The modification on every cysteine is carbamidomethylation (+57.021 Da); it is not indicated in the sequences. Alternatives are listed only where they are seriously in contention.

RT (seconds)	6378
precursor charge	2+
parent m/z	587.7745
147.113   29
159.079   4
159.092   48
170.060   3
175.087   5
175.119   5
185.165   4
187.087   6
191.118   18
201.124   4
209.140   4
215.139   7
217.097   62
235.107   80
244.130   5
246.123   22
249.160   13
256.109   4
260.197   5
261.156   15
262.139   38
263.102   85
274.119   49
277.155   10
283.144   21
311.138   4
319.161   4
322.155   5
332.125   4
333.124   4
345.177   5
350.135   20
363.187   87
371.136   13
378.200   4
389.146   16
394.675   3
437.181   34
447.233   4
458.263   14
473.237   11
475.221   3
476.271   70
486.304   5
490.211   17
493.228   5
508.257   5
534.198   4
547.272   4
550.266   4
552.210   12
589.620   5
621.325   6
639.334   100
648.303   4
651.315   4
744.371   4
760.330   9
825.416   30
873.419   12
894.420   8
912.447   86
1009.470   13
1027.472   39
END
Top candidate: FDSWYLTDK
Estimated confidence: 0.99
Also possible: -
Elemental formula: C56H75N11O17; Precursor mass error: +0.2 ppm; Intensity explained: 78%; Observed mass: 1173.534 Da; Order not shown by the fragments: none
Ions assigned: 147.11 y1 | 159.09 immonium W | 215.14 LT internal | 235.11 a2 | 244.13 y2-H2O | 246.12 SW-CO internal | 249.16 YL-CO internal | 256.11 SW-H2O internal | 262.14 y2 | 263.10 b2 | 274.12 SW internal | 277.16 YL internal | 332.13 b3-H2O | 345.18 y3-H2O | 350.14 b3 | 363.19 y3 | 371.14 DSW-H2O internal | 378.20 YLT internal | 389.15 DSW internal | 437.18 SWY internal | 458.26 y4-H2O | 476.27 y4 | 493.23 YLTD internal | 550.27 SWYL internal | 552.21 DSWY internal | 621.33 y5-H2O | 639.33 y5 | 825.42 y6 | 912.45 y7 | 1009.47 y8-H2O | 1027.47 y8

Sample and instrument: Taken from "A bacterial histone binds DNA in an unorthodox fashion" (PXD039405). Sample conditions: organism: Bdellovibrio bacteriovorus; material: cells; extract: whole cell extract; method: Q Exactive, HCD, 120 min gradient. The digesting enzyme was trypsin. Method used for fragmentation: HCD.